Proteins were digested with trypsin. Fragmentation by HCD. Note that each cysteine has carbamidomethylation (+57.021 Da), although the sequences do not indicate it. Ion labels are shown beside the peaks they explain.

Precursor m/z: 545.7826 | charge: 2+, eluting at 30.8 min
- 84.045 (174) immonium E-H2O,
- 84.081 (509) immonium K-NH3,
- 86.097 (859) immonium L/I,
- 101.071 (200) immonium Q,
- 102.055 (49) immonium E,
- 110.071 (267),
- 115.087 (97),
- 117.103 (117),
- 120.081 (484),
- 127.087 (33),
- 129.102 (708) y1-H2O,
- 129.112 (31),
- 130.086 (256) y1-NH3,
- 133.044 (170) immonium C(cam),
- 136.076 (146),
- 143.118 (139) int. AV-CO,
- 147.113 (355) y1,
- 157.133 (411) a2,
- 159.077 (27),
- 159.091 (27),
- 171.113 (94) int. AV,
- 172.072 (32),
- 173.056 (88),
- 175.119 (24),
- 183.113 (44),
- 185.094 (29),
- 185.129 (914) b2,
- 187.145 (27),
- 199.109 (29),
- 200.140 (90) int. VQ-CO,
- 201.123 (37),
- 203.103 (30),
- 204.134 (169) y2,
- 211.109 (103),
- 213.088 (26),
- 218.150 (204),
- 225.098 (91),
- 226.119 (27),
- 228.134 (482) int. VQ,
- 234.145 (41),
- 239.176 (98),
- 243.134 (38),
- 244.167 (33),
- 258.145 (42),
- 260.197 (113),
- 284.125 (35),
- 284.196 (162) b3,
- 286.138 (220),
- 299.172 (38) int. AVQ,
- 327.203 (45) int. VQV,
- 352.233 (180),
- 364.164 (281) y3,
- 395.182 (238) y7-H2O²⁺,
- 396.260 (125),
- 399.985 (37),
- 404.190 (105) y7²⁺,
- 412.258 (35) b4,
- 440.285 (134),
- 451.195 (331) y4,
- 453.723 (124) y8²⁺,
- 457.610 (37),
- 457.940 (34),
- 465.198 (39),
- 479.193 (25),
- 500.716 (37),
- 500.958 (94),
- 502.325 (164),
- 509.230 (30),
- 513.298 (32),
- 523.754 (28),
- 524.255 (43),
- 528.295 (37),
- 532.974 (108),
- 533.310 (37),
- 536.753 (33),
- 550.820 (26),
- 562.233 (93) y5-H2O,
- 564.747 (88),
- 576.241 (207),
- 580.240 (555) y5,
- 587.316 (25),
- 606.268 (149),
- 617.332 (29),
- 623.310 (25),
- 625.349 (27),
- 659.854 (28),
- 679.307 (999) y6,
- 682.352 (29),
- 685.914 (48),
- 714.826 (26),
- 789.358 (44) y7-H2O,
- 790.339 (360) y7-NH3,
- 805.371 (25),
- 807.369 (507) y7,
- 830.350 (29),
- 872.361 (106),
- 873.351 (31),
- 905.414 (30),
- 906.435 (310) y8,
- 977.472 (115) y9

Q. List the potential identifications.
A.
1) LAVQVESCGK | almost certain, 99%